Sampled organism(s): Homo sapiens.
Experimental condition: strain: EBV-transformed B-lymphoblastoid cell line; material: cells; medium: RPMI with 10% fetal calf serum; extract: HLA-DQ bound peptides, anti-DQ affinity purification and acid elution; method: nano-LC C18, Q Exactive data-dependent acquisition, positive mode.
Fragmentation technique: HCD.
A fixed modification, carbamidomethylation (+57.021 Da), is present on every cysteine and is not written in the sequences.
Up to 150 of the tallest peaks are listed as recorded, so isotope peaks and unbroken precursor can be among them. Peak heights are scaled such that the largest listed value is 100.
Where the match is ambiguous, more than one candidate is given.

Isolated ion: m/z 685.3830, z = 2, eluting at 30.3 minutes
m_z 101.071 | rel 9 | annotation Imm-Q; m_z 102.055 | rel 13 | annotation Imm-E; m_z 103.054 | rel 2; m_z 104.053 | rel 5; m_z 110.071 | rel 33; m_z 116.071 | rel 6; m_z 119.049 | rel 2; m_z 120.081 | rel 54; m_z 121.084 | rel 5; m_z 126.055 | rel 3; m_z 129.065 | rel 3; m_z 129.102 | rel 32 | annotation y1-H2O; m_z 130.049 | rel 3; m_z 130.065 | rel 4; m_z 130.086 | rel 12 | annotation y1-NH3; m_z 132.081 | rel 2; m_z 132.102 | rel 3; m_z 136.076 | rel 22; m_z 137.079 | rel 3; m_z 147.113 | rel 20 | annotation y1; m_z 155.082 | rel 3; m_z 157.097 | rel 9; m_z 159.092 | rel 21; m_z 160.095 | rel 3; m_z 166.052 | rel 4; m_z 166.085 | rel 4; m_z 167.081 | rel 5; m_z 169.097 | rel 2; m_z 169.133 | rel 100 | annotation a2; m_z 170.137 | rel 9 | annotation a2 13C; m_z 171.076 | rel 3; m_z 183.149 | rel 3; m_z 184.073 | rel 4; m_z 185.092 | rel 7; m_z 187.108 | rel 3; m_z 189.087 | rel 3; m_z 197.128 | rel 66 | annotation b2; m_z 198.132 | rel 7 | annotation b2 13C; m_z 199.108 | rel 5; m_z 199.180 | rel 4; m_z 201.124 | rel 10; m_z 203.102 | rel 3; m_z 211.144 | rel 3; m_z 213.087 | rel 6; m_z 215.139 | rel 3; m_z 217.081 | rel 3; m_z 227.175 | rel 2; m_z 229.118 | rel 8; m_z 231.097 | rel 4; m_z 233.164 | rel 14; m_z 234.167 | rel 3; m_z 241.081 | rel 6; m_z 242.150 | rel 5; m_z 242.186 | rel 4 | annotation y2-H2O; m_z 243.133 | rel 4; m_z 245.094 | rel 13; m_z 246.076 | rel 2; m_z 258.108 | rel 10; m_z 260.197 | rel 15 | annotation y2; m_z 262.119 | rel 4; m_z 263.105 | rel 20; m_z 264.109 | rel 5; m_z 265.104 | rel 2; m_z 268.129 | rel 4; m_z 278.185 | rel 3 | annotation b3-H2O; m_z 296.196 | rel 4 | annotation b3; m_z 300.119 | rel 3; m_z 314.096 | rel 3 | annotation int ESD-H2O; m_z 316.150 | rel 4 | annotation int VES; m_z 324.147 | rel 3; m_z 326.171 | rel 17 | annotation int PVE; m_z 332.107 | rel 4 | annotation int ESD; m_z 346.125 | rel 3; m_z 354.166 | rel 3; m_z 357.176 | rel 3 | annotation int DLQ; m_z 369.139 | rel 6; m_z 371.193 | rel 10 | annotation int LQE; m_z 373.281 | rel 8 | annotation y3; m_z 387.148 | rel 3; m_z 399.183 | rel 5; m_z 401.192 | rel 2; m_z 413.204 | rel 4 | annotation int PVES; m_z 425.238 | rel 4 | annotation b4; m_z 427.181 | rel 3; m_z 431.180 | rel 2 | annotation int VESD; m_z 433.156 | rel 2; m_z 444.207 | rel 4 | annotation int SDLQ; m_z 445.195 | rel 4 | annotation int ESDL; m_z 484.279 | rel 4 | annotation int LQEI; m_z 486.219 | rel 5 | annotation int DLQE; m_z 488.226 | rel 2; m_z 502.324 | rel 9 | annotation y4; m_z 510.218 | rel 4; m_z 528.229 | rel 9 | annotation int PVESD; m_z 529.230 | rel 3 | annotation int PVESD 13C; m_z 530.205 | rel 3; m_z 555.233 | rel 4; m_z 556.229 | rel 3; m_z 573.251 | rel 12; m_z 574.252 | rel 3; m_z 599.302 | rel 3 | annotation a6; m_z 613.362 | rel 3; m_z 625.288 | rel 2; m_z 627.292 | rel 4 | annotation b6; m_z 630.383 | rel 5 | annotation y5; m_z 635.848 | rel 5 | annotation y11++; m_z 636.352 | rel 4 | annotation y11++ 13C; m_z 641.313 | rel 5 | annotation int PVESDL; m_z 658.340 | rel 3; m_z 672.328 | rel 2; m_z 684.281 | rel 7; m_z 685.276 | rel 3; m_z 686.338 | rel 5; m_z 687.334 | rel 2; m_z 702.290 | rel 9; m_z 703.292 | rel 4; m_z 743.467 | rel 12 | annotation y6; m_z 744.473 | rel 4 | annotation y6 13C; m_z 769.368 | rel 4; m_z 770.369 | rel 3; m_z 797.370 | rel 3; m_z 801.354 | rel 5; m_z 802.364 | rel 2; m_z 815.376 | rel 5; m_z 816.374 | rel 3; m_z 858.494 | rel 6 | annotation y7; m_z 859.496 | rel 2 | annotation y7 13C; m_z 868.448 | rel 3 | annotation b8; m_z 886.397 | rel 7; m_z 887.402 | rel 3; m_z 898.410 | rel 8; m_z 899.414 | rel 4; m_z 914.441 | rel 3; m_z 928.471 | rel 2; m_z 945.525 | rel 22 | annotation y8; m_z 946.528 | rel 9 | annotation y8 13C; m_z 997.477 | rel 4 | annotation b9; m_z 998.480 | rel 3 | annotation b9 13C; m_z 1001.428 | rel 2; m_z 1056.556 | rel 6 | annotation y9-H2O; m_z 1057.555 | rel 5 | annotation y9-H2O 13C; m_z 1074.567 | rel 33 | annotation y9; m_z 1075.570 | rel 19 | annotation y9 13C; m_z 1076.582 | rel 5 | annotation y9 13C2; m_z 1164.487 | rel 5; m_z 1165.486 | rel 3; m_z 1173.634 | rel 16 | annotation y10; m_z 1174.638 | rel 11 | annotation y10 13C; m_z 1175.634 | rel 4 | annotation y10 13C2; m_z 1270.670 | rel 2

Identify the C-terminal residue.
Lysine, K.

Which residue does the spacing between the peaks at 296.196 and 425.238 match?
It works out to 129.042, which fits glutamate (E) (residue mass 129.043).

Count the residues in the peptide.
Residue count: 12.

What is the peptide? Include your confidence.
{"VPVESDLQEIIK": "99%"}

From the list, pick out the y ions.
y1, y2, y3, y4, y5, y6, y7, y8, y9, y10 and y11.